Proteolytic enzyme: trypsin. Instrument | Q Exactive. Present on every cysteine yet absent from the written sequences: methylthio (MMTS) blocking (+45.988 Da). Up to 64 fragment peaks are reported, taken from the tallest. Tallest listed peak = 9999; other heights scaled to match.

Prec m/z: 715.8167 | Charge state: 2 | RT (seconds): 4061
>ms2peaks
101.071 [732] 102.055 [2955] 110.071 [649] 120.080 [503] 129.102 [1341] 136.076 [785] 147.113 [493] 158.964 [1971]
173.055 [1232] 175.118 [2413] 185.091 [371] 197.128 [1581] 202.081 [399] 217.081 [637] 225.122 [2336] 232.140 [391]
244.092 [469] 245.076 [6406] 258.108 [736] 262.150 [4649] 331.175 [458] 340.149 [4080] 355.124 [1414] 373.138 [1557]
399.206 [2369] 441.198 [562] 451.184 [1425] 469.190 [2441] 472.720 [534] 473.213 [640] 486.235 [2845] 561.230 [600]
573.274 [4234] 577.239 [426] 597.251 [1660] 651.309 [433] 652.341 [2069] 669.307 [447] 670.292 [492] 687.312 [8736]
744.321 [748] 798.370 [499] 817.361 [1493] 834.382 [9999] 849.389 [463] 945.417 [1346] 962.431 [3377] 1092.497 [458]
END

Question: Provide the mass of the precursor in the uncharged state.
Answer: It is 1429.619 Da, since (m/z − 1.00728) × 2 gives that value.

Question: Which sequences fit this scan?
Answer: {"[-17.0265]-QLDEQFNSSHSR": 0.99}

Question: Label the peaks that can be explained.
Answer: {"y1": 175.118, "y2": 262.150, "y3": 399.206, "y4": 486.235, "y5": 573.274, "y6": 687.312, "y7": 834.382, "y8": 962.431, "b2": 225.122, "b3": 340.149, "b4": 469.190, "b5": 597.251, "b6": 744.321, "y6-18": 669.307, "y6-17": 670.292, "y7-17": 817.361, "y8-17": 945.417, "y8-18(2+)": 472.720, "y8-17(2+)": 473.213, "b4-18": 451.184, "a2": 197.128, "a4": 441.198, "internal-NS": 202.081, "internal-DE-28": 217.081, "internal-DE": 245.076, "internal-EQ": 258.108, "imm(Q)": 101.071, "imm(E)": 102.055, "imm(H)": 110.071, "imm(F)": 120.080}

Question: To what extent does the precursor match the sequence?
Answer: The m/z calculates to 715.8184, so the error is -2.4 ppm.

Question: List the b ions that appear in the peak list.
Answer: b2, b3, b4, b5 and b6.

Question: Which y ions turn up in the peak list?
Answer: y1, y2, y3, y4, y5, y6, y7 and y8.